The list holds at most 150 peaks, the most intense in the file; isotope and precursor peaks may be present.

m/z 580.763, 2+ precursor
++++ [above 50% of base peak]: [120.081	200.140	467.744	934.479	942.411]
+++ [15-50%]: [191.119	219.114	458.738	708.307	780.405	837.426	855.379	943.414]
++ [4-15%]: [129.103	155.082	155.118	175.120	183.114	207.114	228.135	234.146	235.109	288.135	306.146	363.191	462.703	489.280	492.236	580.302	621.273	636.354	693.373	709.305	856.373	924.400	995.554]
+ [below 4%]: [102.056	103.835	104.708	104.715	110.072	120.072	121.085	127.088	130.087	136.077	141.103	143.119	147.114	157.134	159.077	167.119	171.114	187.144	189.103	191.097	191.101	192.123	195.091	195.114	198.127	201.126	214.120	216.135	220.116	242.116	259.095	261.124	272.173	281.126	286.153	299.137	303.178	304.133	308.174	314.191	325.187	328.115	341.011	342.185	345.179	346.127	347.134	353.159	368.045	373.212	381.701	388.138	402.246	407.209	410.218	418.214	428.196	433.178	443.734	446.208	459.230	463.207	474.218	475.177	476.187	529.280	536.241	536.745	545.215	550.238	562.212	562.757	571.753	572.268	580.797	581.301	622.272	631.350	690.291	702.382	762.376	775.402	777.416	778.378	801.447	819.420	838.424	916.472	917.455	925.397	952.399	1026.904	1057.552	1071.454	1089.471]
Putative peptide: AFSFSEEESK
Est. probability: 99%
Also possible: none in contention
Modifications: none
Calculated mass: 1159.5033 Da
Intensity explained: 39%
Bond coverage: 9 of 9
Protein: Curli assembly protein CsgG (C3Y92_02600, A0A4P6HI52)
Protein positions: 22-31
Observed mass: 1159.511 Da
Residues whose order the peaks leave open: none
Ions assigned: 942.411 y8, 120.081 immonium F, 191.119 a2, 708.307 y6, 855.379 y7, 219.114 b2, 943.414 y8 iso1, 129.103 y1-18, 234.146 y2, 709.305 y6 iso1, 621.273 y5, 492.236 y4, 306.146 b3, 462.703 y8-18^2, 363.191 y3, 924.400 y8-18, 288.135 b3-18, 147.114 y1, 192.123 a2 iso1, 536.241 y9-18^2, 346.127 internal SEE, 345.179 y3-18, 121.085 immonium F iso1, 571.753 parent-18^2, 463.207 y8-18^2 iso1, 102.056 immonium E, 130.087 y1-17, 690.291 y6-18, 925.397 y8-18 iso1, 536.745 y9-18^2 iso1, 1089.471 y9, 428.196 y7^2, 474.218 y4-18, 622.272 y5 iso1, 328.115 internal SEE-18, 220.116 b2 iso1, 216.135 y2-18, 388.138 internal EEE, 347.134 internal SEE iso1
Probably co-isolated: NLPGSGFSVQR, charge 2, m/z 581.31; its peaks: 175.120 y1, 228.135 b2, 303.178 y2, 325.187 b3, 402.246 y3, 489.280 y4, 636.354 y5, 693.373 y6, 780.405 y7, 837.426 y8, 934.479 y9

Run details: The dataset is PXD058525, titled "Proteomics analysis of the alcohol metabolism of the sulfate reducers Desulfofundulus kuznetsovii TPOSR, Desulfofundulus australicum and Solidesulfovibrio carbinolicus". Sample details: material: cells; genotype: wild type; treatment: electron donor: methanol; dose: 20 mM; medium: sulfate basal medium with cobalt and vitamin B12; time: mid-exponential phase. The enzyme used for digestion was trypsin. These are HCD spectra acquired on Orbitrap Exploris 480.